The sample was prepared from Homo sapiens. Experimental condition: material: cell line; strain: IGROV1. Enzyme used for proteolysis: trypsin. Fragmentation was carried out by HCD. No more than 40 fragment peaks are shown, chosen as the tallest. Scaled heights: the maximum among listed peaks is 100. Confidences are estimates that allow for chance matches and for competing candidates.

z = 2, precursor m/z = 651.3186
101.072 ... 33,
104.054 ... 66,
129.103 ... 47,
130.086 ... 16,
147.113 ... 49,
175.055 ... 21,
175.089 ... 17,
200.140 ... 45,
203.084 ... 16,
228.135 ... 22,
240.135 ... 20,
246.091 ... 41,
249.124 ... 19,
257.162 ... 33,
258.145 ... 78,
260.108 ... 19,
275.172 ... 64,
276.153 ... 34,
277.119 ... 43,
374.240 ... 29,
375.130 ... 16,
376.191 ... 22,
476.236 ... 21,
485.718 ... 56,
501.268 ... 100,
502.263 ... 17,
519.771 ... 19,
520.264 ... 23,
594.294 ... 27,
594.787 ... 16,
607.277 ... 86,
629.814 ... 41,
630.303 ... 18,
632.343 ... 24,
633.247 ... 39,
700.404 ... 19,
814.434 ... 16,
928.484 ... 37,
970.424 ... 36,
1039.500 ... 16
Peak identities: immonium Q 101.072; immonium M 104.054; y1-H2O+ 129.103; y1-NH3+ 130.086; y1+ 147.113; AK internal 200.140; b2+ 246.091; y2-H2O+ 257.162; y2-NH3+ 258.145; MQ internal 260.108; y2+ 275.172; y4+ 501.268; y9-H2O++ 519.771; y9-NH3++ 520.264; y10++ 594.294; y6+ 700.404; y7+ 814.434; y8+ 928.484
Best hit: (+43.01)-AMQNNAKPEQK [99%]
Modified residues: carbamylation on the N-terminus; Elemental formula: C52H88N18O19S; Theoretical neutral mass: 1300.6194 Da; Precursor mass error: +2.5 ppm; Explained intensity: 54%; Backbone bonds with an ion: 8 of 10; From protein: Proteasomal ubiquitin receptor ADRM1 (ADRM1, Q16186); Protein's organism: Homo sapiens